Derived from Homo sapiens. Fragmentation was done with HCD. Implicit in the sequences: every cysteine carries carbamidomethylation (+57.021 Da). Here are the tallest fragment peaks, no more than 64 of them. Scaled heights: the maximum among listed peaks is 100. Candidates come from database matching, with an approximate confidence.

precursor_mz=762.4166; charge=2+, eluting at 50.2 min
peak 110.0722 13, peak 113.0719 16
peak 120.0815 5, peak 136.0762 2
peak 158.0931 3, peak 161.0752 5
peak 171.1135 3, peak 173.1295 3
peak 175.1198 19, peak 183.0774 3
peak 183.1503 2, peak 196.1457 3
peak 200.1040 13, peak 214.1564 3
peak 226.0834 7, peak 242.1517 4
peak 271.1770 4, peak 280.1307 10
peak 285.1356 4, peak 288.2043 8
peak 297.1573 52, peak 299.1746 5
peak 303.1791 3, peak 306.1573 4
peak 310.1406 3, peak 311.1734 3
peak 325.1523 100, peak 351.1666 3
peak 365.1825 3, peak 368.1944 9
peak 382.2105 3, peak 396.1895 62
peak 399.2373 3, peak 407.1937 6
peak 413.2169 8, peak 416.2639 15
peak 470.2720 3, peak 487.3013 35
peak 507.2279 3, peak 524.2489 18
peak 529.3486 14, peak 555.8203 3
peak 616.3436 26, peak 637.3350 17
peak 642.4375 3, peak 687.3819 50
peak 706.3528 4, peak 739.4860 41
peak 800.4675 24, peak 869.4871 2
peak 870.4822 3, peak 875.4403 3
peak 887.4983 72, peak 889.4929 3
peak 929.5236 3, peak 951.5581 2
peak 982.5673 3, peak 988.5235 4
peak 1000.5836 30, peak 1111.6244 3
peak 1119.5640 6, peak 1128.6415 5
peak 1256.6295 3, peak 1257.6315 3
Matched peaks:
* 175.1198 = y1 +R
* 288.2043 = y2 +L
* 416.2639 = y3 +Q
* 487.3013 = y4 +A
* 616.3436 = y5 +E
* 687.3819 = y6 +A
* 800.4675 = y7 +L
* 887.4983 = y8 +S
* 1000.5836 = y9 +L
* 1128.6415 = y10 +Q
* 226.0834 = b2 +(pyro)-QN
* 325.1523 = b3 +V
* 396.1895 = b4 +A
* 524.2489 = b5 +Q
* 637.3350 = b6 +L
* 158.0931 = y1-NH3
* 271.1770 = y2-NH3
* 399.2373 = y3-NH3
* 470.2720 = y4-NH3
* 869.4871 = y8-H2O
* 982.5673 = y9-H2O
* 1111.6244 = y10-NH3
* 555.8203 = y10-H2O^2
* 706.3528 = b7-H2O
* 297.1573 = a3
* 368.1944 = a4
* 171.1135 = int. VA
* 200.1040 = int. AQ
* 214.1564 = int. QL-CO
* 242.1517 = int. QL
* 299.1746 = int. VAQ
* 413.2169 = int. NVAQ
Proposed sequence: (pyro)-QNVAQLSLAEAQLR
ID confidence: 0.99
Next best: none close
Monoisotopic mass: 1522.8104 Da
Mass error: +5.4 ppm
Share of listed intensity explained: 77%
Cleavages seen: 12 of 13
Source protein: Fermitin family homolog 3 (FERMT3, Q86UX7)
Position in protein: 529-542
Taxon: Homo sapiens
Residues the ladder does not order: Q1-N2